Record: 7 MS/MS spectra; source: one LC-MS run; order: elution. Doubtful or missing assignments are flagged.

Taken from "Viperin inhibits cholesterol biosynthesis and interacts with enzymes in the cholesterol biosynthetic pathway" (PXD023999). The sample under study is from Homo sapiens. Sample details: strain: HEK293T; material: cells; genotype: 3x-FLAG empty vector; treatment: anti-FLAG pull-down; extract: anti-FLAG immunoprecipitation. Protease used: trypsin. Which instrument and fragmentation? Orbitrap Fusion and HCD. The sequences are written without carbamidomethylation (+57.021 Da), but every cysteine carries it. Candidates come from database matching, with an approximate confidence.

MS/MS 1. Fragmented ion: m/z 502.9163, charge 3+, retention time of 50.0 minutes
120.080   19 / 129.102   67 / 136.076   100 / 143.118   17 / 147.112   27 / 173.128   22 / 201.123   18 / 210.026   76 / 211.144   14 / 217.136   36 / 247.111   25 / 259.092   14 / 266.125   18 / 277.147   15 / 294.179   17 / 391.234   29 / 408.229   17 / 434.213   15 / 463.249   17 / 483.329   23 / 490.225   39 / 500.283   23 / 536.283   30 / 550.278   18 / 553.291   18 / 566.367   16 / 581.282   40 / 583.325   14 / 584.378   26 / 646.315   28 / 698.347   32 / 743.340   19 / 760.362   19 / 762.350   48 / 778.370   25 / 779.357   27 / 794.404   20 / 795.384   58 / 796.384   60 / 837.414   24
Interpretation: AGHPAFVNYSTSQK, very likely
Mods: none
Elemental formula: C67H99N19O21
Calculated mass: 1505.7263 Da
Explained intensity: 27%
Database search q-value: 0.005
From protein: Heterogeneous nuclear ribonucleoprotein L (HNRNPL, P14866)
Residues: 165-178
Measured neutral mass: 1505.727 Da
Identified fragments: y1 at 147.112, y4 at 463.249, y5 at 550.278, b3 at 266.125, b5 at 434.213, b6 at 581.282, y1-H2O at 129.102, F immonium at 120.080, Y immonium at 136.076

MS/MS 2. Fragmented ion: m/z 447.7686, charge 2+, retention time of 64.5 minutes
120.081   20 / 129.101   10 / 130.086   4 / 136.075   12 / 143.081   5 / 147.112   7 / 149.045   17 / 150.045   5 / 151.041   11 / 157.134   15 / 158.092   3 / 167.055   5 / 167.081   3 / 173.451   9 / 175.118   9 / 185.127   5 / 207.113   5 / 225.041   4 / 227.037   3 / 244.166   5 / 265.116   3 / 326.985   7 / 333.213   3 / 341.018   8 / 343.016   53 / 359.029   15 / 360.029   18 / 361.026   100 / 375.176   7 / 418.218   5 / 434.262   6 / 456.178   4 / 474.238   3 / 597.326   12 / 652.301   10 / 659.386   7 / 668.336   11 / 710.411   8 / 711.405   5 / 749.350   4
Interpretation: ALIYTSVK, very likely
Mods: none
Elemental formula: C42H71N9O12
Calculated mass: 893.5222 Da
Explained intensity: 18%
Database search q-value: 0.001
Measured neutral mass: 893.523 Da
Identified fragments: y1 at 147.112, y3 at 333.213, y4 at 434.262, y5 at 597.326, y6 at 710.411, b2 at 185.127, y1-H2O at 129.101, y1-NH3 at 130.086, a2 at 157.134, Y immonium at 136.075

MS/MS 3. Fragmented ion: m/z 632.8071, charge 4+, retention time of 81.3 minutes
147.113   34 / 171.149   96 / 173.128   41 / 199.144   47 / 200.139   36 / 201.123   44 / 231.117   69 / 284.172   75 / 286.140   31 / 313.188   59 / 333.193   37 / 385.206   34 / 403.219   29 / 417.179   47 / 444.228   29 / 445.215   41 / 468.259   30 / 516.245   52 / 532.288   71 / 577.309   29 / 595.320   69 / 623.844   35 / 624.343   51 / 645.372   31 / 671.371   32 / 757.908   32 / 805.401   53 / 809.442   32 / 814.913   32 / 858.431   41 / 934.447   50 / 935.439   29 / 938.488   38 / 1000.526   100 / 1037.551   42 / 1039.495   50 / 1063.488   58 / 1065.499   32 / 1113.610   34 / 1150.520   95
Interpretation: VVNM(ox)N(-nh3)QQSDTADLLGGYKPVDHK, long shot or VVNM(ox)NQQ(-nh3)SDTADLLGGYKPVDHK, long shot or VVNM(ox)NQ(-nh3)QSDTADLLGGYKPVDHK, long shot or VVN(-nh3)M(ox)NQQSDTADLLGGYKPVDHK, long shot
Measured neutral mass: 2527.199 Da
Identified fragments under the best match: y1 at 147.113, y2 at 284.172, y5 at 595.320, y9 at 1000.526, y10 at 1113.610, y12^2 at 671.371, y15^2 at 814.913, y16^2 at 858.431, b2 at 199.144, b3 at 313.188, b20^2 at 1065.499, y5-H2O at 577.309, a2 at 171.149

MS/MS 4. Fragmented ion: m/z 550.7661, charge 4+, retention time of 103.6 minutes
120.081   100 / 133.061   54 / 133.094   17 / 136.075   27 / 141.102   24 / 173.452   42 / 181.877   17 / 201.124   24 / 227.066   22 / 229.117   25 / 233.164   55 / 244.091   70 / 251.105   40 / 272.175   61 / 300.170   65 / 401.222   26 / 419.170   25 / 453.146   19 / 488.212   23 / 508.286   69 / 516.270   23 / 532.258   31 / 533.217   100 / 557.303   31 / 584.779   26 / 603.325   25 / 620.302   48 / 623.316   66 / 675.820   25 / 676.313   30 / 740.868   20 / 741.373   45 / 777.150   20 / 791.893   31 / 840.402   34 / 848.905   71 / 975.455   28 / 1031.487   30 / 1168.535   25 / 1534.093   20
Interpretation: DQFLDTLQAHGHDVN(deam)SFVR, very likely
Mods: deamidation on N15
Elemental formula: C96H142N28O32
Calculated mass: 2199.0345 Da
Explained intensity: 39%
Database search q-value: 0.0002
From protein: Condensin complex subunit 1 (NCAPD2, Q15021)
Residues: 363-381
Measured neutral mass: 2199.035 Da
Identified fragments: y4 at 508.286, y5 at 623.316, y9 at 1031.487, y10 at 1168.535, y10^2 at 584.779, y11^2 at 620.302, y13^2 at 740.868, y15^2 at 848.905, b2 at 244.091, y12-NH3^2 at 675.820, y15-NH3^2 at 840.402, b2-NH3 at 227.066, F immonium at 120.081

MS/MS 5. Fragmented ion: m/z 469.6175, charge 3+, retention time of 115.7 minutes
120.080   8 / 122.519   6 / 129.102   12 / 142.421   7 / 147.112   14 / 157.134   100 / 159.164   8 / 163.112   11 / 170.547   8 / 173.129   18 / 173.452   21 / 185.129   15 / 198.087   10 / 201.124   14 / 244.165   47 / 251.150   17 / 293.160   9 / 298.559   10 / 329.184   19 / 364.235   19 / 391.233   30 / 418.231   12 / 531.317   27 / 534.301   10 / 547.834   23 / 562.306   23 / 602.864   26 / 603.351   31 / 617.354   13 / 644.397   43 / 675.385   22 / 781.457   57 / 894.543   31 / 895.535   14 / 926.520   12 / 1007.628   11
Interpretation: ALQSLLHLLSSPK, near certain
Mods: none
Elemental formula: C64H111N17O18
Calculated mass: 1405.8293 Da
Explained intensity: 75%
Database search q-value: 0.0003
From protein: Importin subunit alpha-5 (KPNA1, P52294)
Residues: 339-351
Measured neutral mass: 1405.831 Da
Identified fragments: y1 at 147.112, y2 at 244.165, y4 at 418.231, y5 at 531.317, y6 at 644.397, y7 at 781.457, y7^2 at 391.233, y8 at 894.543, y9 at 1007.628, y10^2 at 547.834, b2 at 185.129, y1-H2O at 129.102, y11-H2O^2 at 602.864, y11-NH3^2 at 603.351, a2 at 157.134, int SL-CO at 173.129, int SL at 201.124, int LH at 251.150, int LQS at 329.184, int LLH at 364.235

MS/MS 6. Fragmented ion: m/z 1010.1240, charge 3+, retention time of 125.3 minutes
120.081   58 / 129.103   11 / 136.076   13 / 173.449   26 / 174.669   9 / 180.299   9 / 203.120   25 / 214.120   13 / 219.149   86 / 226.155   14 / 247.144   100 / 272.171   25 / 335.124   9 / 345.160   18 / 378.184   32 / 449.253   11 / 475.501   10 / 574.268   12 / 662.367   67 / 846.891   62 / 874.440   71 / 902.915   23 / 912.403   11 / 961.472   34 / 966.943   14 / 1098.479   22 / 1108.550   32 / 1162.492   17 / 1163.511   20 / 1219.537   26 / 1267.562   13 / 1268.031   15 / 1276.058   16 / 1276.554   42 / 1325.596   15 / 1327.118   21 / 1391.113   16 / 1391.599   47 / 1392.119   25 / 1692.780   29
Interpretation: EVFSSCSSEVVLSGDDEEYQRIYTTK, long shot
Measured neutral mass: 3027.350 Da
Identified fragments: y23^2 at 1327.118, b24^2 at 1391.113, y1-H2O at 129.103, y24-NH3^2 at 1392.119, F immonium at 120.081, Y immonium at 136.076

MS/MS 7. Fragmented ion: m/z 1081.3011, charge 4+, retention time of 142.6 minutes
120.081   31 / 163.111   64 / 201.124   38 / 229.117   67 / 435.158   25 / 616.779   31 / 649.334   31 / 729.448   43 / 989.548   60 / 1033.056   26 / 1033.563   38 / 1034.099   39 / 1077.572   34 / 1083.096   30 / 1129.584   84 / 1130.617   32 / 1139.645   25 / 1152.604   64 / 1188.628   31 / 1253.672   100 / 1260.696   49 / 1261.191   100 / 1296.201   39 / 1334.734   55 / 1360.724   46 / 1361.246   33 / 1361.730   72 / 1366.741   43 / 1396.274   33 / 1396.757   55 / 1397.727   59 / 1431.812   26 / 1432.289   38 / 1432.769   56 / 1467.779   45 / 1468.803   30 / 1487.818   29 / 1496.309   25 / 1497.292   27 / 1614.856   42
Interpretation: VEVECSSLQEAVQAAEAGADLVLLDN(deam)FKPEELHPTATVLK, likely
Measured neutral mass: 4321.175 Da
Identified fragments: y7 at 729.448, y12 at 1334.734, y18^2 at 1033.563, y19^2 at 1083.096, y20^2 at 1139.645, y23^2 at 1261.191, y25^2 at 1361.246, y26^2 at 1396.757, y28^2 at 1496.309, b2 at 229.117, y20-H2O^2 at 1130.617, y21-NH3^2 at 1188.628, a2 at 201.124, F immonium at 120.081